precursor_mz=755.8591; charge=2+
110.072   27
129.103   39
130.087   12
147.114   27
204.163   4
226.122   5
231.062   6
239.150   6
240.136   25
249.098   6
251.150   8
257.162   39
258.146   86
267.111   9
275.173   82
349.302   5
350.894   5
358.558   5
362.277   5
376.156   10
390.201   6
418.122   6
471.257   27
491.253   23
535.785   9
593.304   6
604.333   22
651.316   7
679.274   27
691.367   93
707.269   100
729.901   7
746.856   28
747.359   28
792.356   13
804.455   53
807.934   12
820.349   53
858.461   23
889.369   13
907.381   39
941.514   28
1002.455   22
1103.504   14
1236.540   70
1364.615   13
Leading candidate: (pyro)-QVDDEHLSLTDQK - 0.99
Modifications: cyclisation to pyroglutamate on the N-terminus | Error: +5.9 ppm | Cleavages seen: 10 of 12 | From protein: Cingulin-like protein 1 (CGNL1, Q0VF96) | Residues: 1189-1201 | Taxon: Homo sapiens | Stretches of unproven order: Q1-D3
Matched peaks:
m/z 707.269: b6
m/z 691.367: y6
m/z 258.146: y2-NH3
m/z 275.173: y2
m/z 1236.540: b11
m/z 804.455: y7
m/z 820.349: b7
m/z 907.381: b8
m/z 257.162: y2-H2O
m/z 129.103: y1-H2O
m/z 747.359: p-NH3^2
m/z 746.856: p-H2O^2
m/z 941.514: y8
m/z 110.072: H immonium
m/z 679.274: a6
m/z 147.114: y1
m/z 471.257: y8^2
m/z 491.253: y4
m/z 1002.455: b9-H2O
m/z 604.333: y5
m/z 1103.504: b10-H2O
m/z 792.356: a7
m/z 1364.615: b12
m/z 889.369: b8-H2O
m/z 130.087: y1-NH3
m/z 535.785: y9^2
m/z 267.111: EH internal
m/z 251.150: HL internal
m/z 390.201: y3
m/z 593.304: y10^2
m/z 249.098: EH-H2O internal
m/z 231.062: DD internal

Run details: Species sampled: Homo sapiens. The fragments were produced by HCD.